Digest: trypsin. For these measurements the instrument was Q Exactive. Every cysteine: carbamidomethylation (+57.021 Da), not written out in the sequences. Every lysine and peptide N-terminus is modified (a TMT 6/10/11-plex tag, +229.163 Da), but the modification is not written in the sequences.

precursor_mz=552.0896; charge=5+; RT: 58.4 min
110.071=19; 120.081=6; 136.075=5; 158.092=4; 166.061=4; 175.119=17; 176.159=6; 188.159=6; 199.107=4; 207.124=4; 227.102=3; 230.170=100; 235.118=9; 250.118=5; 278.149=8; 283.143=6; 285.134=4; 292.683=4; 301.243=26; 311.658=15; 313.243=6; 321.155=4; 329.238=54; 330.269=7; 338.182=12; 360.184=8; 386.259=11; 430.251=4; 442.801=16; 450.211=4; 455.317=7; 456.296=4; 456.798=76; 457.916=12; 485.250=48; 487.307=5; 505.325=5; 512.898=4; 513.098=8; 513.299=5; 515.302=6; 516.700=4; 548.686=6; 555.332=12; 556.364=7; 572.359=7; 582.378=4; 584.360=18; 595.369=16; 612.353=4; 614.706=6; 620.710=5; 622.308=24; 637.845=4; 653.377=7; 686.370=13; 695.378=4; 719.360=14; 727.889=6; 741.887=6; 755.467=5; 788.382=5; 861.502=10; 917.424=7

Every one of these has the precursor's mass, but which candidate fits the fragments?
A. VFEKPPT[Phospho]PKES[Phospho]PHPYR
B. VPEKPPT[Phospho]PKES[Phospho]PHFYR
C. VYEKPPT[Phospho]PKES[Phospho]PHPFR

Answer: B

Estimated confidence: confident, 99%
Fragment assignments: tag ion (230.170), b4++ (456.798), b1+ (329.238), y3+ (485.250), a1+ (301.243), y4+ (622.308), imm H (110.071), internal PEK (584.360), y1+ (175.119), b7-H3PO4++ (595.369), y4++ (311.658), y5+ (719.360), y9-H3PO4++ (686.370), b3+ (555.332), y2+ (338.182), internal PH (235.118), y5++ (360.184), y7-H3PO4+ (917.424), internal KP (455.317), imm F (120.081), p-NH3^5 (548.686), imm Y (136.075), internal EK (487.307), y6-H3PO4+ (788.382), b5++ (505.325), internal PH-CO (207.124), internal HF (285.134), y2-NH3+ (321.155), y8-H3PO4++ (637.845), internal PE-CO (199.107), y1-NH3+ (158.092), internal PE (227.102)